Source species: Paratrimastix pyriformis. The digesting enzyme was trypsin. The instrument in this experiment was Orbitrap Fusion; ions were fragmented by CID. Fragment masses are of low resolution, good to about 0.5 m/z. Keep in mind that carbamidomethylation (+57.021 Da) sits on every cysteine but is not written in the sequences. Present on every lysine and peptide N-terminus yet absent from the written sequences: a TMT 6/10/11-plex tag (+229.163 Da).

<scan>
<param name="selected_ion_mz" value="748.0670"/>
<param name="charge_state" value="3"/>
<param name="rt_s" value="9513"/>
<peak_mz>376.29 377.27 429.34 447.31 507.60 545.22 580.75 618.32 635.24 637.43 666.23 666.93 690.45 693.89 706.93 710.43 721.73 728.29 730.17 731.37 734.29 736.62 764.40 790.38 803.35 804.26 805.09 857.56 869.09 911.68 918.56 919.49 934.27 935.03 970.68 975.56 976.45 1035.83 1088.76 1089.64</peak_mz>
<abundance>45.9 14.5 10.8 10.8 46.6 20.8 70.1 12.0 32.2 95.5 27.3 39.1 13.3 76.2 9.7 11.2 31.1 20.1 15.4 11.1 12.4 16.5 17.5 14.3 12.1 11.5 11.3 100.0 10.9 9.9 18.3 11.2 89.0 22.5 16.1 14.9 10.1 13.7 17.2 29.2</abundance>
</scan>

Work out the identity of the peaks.
y1 +K at 376.29; y3 +QM at 635.24; y4 +E at 764.40; b4 at 734.29; b6 +AL at 918.56; b7 +G at 975.56; b8 +L at 1088.76; b14(2+) at 934.27; y10-H2O(2+) at 710.43; b6 isotope at 919.49; b7 isotope at 976.45

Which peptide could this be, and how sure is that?
FLEDALGLNEFEQMK [very high]

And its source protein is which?
Nucleotide exchange factor Fes1 domain-containing protein (PAPYR_10840, A0ABQ8U518), residues 33 to 47.

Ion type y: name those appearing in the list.
y1, y3 and y4.

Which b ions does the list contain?
b4, b6, b7, b8 and b14.

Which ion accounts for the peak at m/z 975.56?
m/z 975.56 = b7; the first 7 residues (FLEDALG), charge 1+.